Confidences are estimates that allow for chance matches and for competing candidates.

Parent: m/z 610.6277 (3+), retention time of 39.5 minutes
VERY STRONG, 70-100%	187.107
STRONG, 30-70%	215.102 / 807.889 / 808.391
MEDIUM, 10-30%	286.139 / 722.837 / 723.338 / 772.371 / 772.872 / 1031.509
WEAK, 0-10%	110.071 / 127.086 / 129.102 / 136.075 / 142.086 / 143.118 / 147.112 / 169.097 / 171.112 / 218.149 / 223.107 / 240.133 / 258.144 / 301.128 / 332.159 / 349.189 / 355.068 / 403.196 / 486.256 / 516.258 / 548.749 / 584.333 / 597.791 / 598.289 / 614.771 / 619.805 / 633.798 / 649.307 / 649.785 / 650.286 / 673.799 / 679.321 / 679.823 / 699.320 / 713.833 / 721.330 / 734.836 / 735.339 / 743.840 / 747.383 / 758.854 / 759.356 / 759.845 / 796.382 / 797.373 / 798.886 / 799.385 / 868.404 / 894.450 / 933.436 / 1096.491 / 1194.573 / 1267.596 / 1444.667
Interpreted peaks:
imm(H): 110.071
imm(Y): 136.075
internal VA-CO: 143.118
internal VA: 171.112
a2: 187.107
b2: 215.102
a3: 258.144
b3: 286.139
internal YH: 301.128
y9++: 598.289
y10++: 679.823
y11++: 723.338
y12++: 772.872
y13-H2O++: 799.385
y13++: 808.391
Peptide call: DVAVSYYHFYHMAKV [90%]
Molecular formula: C87H120N20O22S; Mass error: +0.3 ppm; Explained intensity: 52%

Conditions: The origin of the sample is Homo sapiens. Precursor fragmentation: HCD.